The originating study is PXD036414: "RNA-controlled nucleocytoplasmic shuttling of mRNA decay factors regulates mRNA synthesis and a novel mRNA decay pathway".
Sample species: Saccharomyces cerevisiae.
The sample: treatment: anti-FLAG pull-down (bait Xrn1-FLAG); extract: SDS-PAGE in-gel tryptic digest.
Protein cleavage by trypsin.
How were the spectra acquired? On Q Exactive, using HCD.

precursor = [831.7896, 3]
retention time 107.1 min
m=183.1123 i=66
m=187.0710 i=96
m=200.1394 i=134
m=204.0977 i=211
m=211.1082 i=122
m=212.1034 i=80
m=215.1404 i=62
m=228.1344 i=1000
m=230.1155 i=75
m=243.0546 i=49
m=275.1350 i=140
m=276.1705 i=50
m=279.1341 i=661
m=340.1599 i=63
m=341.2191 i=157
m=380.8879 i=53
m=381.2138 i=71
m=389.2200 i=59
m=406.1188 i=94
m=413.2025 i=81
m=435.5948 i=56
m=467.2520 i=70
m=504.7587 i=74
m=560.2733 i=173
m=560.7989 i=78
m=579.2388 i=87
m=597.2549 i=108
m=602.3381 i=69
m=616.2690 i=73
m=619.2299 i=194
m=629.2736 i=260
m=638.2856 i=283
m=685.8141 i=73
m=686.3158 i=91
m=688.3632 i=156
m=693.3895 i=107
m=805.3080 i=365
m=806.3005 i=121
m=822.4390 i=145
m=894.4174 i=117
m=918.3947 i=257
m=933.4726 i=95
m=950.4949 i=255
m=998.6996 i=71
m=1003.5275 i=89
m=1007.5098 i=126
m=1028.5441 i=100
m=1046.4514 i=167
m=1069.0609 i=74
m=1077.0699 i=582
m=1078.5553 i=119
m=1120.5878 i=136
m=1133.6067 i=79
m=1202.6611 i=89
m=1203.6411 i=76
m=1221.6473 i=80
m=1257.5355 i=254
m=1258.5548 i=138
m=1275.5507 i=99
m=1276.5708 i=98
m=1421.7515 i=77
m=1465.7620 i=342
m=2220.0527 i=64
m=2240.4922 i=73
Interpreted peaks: {"y3": 381.2138, "y6": 693.3895, "y7": 822.4390, "y8": 950.4949, "y11": 1221.6473, "y13": 1465.7620, "y18²⁺": 1028.5441, "y19²⁺": 1077.0699, "y20²⁺": 1133.6067, "b2": 228.1344, "b3": 341.2191, "y2-H2O": 276.1705, "y8-NH3": 933.4726, "y11-H2O": 1203.6411, "b2-NH3": 211.1082, "a2": 200.1394, "internal LPSD": 413.2025, "internal PSDLF": 560.2733, "internal PSDLFK": 688.3632}
Candidates: {"LNLPSDLFKPFATVQEAQLSFK": "90%"}
Modified residues: none
Chemical formula: C117H181N27O33
Precursor error: +6.2 ppm
Share of listed intensity explained: 40%
Bond coverage: 9 of 21
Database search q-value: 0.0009
Source protein: Sister chromatid cohesion protein PDS5 (PDS5, Q04264)
Observed mass: 2492.347 Da